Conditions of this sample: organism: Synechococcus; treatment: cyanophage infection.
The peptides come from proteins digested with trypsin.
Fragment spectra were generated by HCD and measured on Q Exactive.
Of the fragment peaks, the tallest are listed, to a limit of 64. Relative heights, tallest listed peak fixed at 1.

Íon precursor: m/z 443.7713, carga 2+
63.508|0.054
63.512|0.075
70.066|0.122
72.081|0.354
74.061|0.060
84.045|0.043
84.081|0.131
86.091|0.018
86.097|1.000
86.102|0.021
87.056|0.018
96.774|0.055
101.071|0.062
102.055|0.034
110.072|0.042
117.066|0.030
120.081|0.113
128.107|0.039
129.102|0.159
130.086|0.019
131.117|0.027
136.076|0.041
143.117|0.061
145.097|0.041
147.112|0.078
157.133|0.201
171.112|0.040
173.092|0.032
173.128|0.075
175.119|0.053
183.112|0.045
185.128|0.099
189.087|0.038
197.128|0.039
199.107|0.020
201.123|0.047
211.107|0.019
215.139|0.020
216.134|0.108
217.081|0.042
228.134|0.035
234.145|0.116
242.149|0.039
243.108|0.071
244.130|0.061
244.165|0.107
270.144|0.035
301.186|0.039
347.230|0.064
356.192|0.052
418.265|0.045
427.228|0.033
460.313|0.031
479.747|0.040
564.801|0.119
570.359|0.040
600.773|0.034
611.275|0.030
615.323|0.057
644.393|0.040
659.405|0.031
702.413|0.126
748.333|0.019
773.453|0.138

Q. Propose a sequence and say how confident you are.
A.
1. LANQILSK: confident

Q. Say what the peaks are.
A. 84.045 (immonium Q-NH3), 84.081 (immonium K-NH3), 86.097 (immonium L/I), 87.056 (immonium N), 101.071 (immonium Q), 129.102 (y1-H2O), 130.086 (y1-NH3), 147.112 (y1), 157.133 (a2), 173.128 (int(LS-CO)), 183.112 (int(LS-H2O)), 185.128 (b2), 201.123 (int(LS)), 216.134 (y2-H2O), 234.145 (y2), 242.149 (int(QI)), 243.108 (int(NQ)), 347.230 (y3), 356.192 (int(NQI)), 427.228 (b4), 460.313 (y4), 570.359 (y5-H2O), 702.413 (y6), 773.453 (y7)

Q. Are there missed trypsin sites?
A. No.

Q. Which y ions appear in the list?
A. y1, y2, y3, y4, y6 and y7.